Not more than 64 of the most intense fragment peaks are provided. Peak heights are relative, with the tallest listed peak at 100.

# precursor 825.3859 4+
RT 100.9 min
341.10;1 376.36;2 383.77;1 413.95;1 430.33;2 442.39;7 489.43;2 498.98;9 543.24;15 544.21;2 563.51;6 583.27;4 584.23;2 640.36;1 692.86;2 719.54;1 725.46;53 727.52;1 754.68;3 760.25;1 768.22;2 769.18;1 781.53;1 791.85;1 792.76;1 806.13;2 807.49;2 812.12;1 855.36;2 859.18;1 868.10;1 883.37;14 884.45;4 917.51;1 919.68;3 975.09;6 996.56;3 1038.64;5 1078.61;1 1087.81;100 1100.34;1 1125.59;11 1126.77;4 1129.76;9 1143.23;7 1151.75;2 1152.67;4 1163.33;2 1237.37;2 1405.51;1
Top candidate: [TMT6plex]-EALPWGLEPQDVQSSDEMRS[Phospho]PEGYLR (uncertain, 50%) / [TMT6plex]-EALPWGLEPQDVQSS[Phospho]DEMRSPEGYLR (outside chance, 25%) / [TMT6plex]-EALPWGLEPQDVQSSDEMRSPEGY[Phospho]LR (outside chance, 15%) / [TMT6plex]-EALPWGLEPQDVQS[Phospho]SDEMRSPEGYLR (outside chance, 5%)
The site of the modification is ambiguous.
Source protein: Zinc finger protein 768 (ZNF768, Q9H5H4); Residues: 4-29; Observed mass: 3297.514 Da
Fragment annotation, taking the likeliest candidate:
ion	m/z
y18++	1087.81
y18+++	725.46
b3	543.24
b6 or y7-H2O	883.37
b8	1125.59
b7++	498.98
b8 isotope	1126.77
y23+++	919.68
y13-H3PO4++	754.68
b7	996.56
b3 isotope	544.21
y20+++	806.13

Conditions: Sample source (organism): Homo sapiens. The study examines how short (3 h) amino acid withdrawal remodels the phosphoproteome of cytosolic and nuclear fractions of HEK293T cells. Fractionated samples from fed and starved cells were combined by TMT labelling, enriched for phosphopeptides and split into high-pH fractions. Sample details: strain: HEK293T; material: cells; extract: phosphopeptide enrichment (Fe-NTA); fraction: 5. The digesting enzyme was trypsin. For these measurements the instrument was Orbitrap Fusion Lumos and fragmentation was done by CID. Low-resolution MS/MS; allow 0.5 m/z on fragment masses.